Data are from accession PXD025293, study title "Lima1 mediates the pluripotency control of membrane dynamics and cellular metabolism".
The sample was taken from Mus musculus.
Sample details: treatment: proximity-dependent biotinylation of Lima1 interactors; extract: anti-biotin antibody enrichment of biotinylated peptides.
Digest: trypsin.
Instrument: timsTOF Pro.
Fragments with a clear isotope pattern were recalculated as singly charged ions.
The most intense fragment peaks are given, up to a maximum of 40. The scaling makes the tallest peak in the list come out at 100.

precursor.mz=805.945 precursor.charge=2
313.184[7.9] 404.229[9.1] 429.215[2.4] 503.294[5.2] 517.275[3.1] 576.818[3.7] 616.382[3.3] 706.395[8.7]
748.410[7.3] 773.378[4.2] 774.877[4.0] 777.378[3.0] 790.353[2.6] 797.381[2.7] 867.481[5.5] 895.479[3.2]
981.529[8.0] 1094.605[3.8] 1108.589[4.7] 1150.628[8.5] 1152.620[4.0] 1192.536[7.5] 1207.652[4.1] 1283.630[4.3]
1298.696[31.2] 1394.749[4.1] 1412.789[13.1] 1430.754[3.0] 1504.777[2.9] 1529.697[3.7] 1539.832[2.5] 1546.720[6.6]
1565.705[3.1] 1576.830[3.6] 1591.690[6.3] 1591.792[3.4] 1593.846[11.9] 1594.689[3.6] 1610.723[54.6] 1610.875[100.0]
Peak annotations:
313.184  b3
404.229  y3
503.294  y4
517.275  b5
616.382  y5
706.395  y12 2+
867.481  y7
981.529  y8
1094.605  y9
1108.589  b10
1207.652  b11
1298.696  y11
1394.749  y12-NH3
1539.832  y13
1610.875  prec
Call: AQIFGLNNHLVWAK
Confidence: confident, 99%
Modifications: none; Elemental formula: C76H115N21O18; Explained intensity: 54%; From protein: Bifunctional phosphoribosylaminoimidazole carboxylase/phosphoribosylaminoimidazole succinocarboxamide synthetase (Paics, Q9DCL9); Residues: 388-401; Species: Mus musculus; Precursor neutral mass: 1609.875 Da; Specificity: one end was not made by the enzyme; Residues whose order the peaks leave open: F4-G5, N8-H9, W12-K14